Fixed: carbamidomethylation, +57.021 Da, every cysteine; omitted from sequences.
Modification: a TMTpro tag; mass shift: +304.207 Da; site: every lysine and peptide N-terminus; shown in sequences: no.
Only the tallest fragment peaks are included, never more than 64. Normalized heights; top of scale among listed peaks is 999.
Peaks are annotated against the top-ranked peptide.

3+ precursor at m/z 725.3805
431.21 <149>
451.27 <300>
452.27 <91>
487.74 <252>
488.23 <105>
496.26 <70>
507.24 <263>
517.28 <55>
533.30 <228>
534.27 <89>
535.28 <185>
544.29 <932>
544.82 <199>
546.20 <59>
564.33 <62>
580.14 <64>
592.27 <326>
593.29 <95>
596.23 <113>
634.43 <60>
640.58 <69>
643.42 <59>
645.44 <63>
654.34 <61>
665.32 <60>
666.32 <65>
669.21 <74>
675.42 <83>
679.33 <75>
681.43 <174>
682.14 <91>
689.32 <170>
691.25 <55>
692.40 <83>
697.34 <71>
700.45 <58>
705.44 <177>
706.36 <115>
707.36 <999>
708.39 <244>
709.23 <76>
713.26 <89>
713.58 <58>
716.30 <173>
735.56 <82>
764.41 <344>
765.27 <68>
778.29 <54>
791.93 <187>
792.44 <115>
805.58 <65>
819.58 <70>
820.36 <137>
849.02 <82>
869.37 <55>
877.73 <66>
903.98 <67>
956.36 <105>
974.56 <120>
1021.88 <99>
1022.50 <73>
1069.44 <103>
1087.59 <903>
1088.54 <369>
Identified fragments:
m/z 535.28: y6
m/z 592.27: y7
m/z 705.44: y8
m/z 596.23: b3
m/z 764.41: b5
m/z 974.56: b7
m/z 735.56: b12^2
m/z 791.93: b13^2
m/z 820.36: b14^2
m/z 849.02: b15^2
m/z 517.28: y6-H2O
m/z 675.42: b4-H2O
m/z 544.29: b8^2 or y12^2
m/z 1087.59: y12 or b8
m/z 593.29: y7 13C
m/z 765.27: b5 13C
Putative IDs:
* M(ox)GSPAPLLPGDLLGGGSDSI | 0.90
Cleavages seen: 7 of 19
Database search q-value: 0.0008
From protein: Trinucleotide repeat-containing gene 6B protein (TNRC6B, Q9UPQ9)
Observed mass: 2173.120 Da

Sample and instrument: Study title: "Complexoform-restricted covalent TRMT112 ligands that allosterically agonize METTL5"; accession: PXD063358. organism=Homo sapiens. Ramos cells treated with competitors (50 µM, 3 h) then alkyne probes (10 µM, 1 h); lysate click-conjugated to biotin-azide, streptavidin-enriched, on-bead trypsin digest, TMT labelled, fractionated; C18 nanoLC, Orbitrap MS3-based TMT quantification. The sample was digested using trypsin. Fragmentation | CID. Low-resolution MS/MS; allow 0.5 m/z on fragment masses.